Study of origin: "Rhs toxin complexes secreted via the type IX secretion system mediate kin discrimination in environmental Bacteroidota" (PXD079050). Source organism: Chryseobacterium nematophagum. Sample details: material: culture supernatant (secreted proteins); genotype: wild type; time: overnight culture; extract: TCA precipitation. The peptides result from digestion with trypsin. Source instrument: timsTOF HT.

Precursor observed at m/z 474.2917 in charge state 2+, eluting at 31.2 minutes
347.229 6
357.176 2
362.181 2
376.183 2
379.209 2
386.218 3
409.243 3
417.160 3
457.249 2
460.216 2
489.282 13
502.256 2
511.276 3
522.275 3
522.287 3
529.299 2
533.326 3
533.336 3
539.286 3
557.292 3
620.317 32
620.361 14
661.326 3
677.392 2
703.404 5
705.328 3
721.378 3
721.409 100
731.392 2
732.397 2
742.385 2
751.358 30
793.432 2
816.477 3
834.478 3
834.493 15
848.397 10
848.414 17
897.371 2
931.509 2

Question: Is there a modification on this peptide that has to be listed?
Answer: No, none.

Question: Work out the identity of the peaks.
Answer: {"347.229": "y3", "533.326": "y5", "620.361": "y6", "703.404": "y7-H2O", "721.409": "y7", "816.477": "y8-H2O", "834.493": "y8"}

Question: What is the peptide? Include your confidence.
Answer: LITSSVSLK 99%

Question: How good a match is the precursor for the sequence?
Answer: Compared with the calculated m/z (474.2922), the error amounts to -1.1 ppm.